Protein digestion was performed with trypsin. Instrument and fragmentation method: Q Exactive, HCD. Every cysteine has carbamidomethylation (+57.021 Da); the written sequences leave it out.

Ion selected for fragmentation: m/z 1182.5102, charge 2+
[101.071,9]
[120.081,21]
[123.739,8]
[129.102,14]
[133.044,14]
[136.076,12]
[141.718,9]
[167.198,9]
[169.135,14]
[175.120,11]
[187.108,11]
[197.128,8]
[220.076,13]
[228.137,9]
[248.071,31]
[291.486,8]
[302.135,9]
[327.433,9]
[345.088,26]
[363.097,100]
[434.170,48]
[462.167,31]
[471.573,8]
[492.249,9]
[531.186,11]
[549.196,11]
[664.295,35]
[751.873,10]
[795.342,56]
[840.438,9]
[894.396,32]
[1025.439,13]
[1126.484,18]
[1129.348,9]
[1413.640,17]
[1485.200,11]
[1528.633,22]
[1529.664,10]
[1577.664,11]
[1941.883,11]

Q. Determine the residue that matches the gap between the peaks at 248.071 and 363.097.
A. gap=115.026; residue=aspartate (D); residue mass=115.027

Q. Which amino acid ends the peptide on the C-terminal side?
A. Lysine (K).

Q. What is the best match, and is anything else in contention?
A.
- CSDVSSTVDSSLTMVMGDDMVK: 0.99

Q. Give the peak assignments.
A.
  492.25 y4
  664.30 y6
  795.34 y7
  894.40 y8
  1025.44 y9
  1126.48 y10
  1413.64 y13
  248.07 b2
  363.10 b3
  462.17 b4
  549.20 b5
  129.10 y1-H2O
  345.09 b3-H2O
  531.19 b5-H2O
  133.04 a1
  220.08 a2
  434.17 a4
  187.11 int VS
  302.14 int SDV

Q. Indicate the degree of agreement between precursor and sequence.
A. Expected m/z 1182.5073; deviation +2.4 ppm.

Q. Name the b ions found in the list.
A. b2, b3, b4 and b5.

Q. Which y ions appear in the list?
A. y4, y6, y7, y8, y9, y10 and y13.